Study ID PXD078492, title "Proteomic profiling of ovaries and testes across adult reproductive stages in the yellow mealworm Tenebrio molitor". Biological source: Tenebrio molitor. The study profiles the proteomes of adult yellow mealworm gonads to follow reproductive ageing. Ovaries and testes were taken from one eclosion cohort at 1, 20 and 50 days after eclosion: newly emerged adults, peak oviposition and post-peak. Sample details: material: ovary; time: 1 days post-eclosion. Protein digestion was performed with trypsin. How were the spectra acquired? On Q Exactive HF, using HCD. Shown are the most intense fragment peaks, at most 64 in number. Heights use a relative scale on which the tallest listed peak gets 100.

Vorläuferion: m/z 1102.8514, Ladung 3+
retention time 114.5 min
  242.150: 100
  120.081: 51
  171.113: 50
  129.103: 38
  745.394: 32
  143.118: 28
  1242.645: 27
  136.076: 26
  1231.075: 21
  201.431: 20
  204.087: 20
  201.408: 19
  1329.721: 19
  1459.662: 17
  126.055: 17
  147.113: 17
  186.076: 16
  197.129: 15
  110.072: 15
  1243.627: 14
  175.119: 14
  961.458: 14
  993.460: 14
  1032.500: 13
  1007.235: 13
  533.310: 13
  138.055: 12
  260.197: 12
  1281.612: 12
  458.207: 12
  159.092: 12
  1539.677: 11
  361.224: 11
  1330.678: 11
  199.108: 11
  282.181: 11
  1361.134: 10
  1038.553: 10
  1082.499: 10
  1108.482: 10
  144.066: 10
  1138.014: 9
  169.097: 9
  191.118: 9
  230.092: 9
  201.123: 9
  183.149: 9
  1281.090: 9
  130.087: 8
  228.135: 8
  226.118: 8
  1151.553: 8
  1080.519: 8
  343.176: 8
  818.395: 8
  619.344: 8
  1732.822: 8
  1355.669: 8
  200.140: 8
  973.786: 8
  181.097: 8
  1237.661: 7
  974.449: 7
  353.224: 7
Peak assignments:
147.113: y(1)+ +K
260.197: y(2)+ +L
533.310: y(4)+ +C[Carbamidomethyl]I
745.394: y(6)+ +PD
961.458: y(8)+ +SE
1242.645: y(11)+ +PIA
1231.075: y(21)++
1459.662: y(25)++
171.113: b(2)+ +GI
242.150: b(3)+ +A
1032.500: b(10)+
1138.014: b(20)++
129.103: y(1)-H2O+
130.087: y(1)-NH3+
143.118: a(2)+
181.097: int PT-H2O
199.108: int PT
282.181: int PIA
458.207: int PTC[Carbamidomethyl]V
110.072: imm(H)
120.081: imm(F)
Peptide candidates:
- GIAFPTC[Carbamidomethyl]VSVNNC[Carbamidomethyl]IC[Carbamidomethyl]HFSPIASEPDC[Carbamidomethyl]ILK (0.90)
Mods: carbamidomethylation on C7, carbamidomethylation on C13, carbamidomethylation on C15 and carbamidomethylation on C26; Formula: C143H224N38O44S4; Theoretical neutral mass: 3305.5341 Da; Matched intensity: 51%; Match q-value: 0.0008; Neutral mass: 3305.532 Da